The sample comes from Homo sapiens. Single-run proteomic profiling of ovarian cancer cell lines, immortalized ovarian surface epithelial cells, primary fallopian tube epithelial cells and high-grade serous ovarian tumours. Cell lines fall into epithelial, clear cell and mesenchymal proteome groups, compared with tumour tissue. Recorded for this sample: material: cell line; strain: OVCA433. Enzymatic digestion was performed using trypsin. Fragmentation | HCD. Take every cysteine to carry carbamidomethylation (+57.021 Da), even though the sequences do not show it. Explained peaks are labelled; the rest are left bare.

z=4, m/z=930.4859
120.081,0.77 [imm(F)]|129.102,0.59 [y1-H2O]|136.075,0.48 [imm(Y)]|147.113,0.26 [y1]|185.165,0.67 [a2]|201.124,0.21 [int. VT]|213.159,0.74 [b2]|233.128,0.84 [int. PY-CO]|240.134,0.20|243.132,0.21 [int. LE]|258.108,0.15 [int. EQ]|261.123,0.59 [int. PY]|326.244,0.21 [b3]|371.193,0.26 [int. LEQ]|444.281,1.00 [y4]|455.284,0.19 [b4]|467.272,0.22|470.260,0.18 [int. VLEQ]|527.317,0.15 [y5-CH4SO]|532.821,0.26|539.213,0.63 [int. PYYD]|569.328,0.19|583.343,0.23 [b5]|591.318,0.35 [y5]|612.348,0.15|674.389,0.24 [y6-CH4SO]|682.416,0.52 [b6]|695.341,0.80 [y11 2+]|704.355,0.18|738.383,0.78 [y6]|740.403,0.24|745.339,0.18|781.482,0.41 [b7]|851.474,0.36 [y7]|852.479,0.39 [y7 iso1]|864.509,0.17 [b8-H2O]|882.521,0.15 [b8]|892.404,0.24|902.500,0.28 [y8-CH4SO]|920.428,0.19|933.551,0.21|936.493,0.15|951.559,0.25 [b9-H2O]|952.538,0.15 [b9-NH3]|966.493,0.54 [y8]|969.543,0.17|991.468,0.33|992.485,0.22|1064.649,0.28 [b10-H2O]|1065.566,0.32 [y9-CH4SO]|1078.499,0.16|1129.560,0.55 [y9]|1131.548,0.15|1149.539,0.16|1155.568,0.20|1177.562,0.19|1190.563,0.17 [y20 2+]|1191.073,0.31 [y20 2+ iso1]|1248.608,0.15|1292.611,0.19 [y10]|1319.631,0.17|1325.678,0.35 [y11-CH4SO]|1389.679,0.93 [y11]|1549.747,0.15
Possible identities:
#1 LVLEQVVTSIASVADTAEEKFVPYYDLFM[+15.9949]PSLK (99%)
Modifications: oxidation on M29
Molecular formula: C172H268N36O53S
Theoretical neutral mass: 3717.9103 Da
Source protein: Importin-5 (IPO5, O00410)
Location: 507-539
Organism: Homo sapiens
Observed mass: 3717.914 Da
Order taken from the database: L1-V2, S9-V13, A14-V22, P30-L32